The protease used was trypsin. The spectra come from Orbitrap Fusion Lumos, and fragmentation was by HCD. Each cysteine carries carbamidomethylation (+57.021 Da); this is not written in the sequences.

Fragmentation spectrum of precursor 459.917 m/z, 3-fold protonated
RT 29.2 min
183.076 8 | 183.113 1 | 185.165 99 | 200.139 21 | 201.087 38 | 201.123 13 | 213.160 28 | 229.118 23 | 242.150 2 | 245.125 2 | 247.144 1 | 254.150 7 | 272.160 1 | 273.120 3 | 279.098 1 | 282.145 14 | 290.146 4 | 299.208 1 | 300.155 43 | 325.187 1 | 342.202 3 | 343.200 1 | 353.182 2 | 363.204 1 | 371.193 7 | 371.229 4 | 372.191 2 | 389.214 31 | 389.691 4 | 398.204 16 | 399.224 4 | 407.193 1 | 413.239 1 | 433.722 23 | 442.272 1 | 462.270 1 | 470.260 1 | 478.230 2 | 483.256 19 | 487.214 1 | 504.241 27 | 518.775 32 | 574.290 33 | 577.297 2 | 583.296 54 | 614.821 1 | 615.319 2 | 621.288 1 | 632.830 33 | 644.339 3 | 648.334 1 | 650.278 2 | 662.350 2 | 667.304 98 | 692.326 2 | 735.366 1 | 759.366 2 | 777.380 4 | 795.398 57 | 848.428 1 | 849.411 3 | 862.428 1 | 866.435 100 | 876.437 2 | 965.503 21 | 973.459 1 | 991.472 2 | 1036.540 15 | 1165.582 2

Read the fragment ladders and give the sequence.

From precursor m/z 459.917 and charge 3+, the neutral mass comes to 1376.729 Da.

y series read C-terminus first; origin at water plus a proton (19.018):
y2 290.146: +271.128 = tentatively D + R, order unknown
y3 389.214: +99.068 = V
y4 504.241: +115.027 = D
y5 667.304: +163.063 = Y
y6 795.398: +128.094 = K
y7 866.435: +71.037 = A
y8 965.503: +99.068 = V
y9 1036.540: +71.037 = A
y10 1165.582: +129.042 = E
Beyond the last y ion, up to the whole peptide (MH+): 212.15 = tentatively L/I + V, order unknown

Start at 1.007 (a proton) and follow the b series from the N-terminus:
b2 213.160: +212.153 = tentatively L/I + V, order unknown
b3 342.202: +129.042 = E
b4 413.239: +71.037 = A

Reading, N- to C-terminus: <212.153>EAVAKYDV<271.128> (unresolved stretches are given as masses).

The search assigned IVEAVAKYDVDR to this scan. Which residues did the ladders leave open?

212.153 = IV (calculated 212.152)
271.128 = DR (calculated 271.128)
Peptide mass: 1376.730 Da (calculated).

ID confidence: very strong, 99%
Annotation: 290.146 = y2 | 389.214 = y3 | 504.241 = y4 | 667.304 = y5 | 795.398 = y6 | 398.204 = y6^2 | 866.435 = y7 | 433.722 = y7^2 | 965.503 = y8 | 483.256 = y8^2 | 1036.540 = y9 | 518.775 = y9^2 | 1165.582 = y10 | 583.296 = y10^2 | 632.830 = y11^2 | 213.160 = b2 | 342.202 = b3 | 413.239 = b4 | 273.120 = y2-NH3 | 372.191 = y3-NH3 | 487.214 = y4-NH3 | 650.278 = y5-NH3 | 389.691 = y6-NH3^2 | 848.428 = y7-H2O | 849.411 = y7-NH3 | 574.290 = y10-H2O^2 | 185.165 = a2 | 183.076 = EA-H2O internal | 200.139 = AK internal | 201.087 = EA internal | 201.123 = VE-CO internal | 229.118 = VE internal | 242.150 = AVA internal | 279.098 = YD internal | 282.145 = VEA-H2O internal | 299.208 = VAK internal | 300.155 = VEA internal | 363.204 = AKY internal | 371.193 = EAVA internal | 399.224 = VEAV internal | 407.193 = KYD internal | 462.270 = VAKY internal | 478.230 = AKYD internal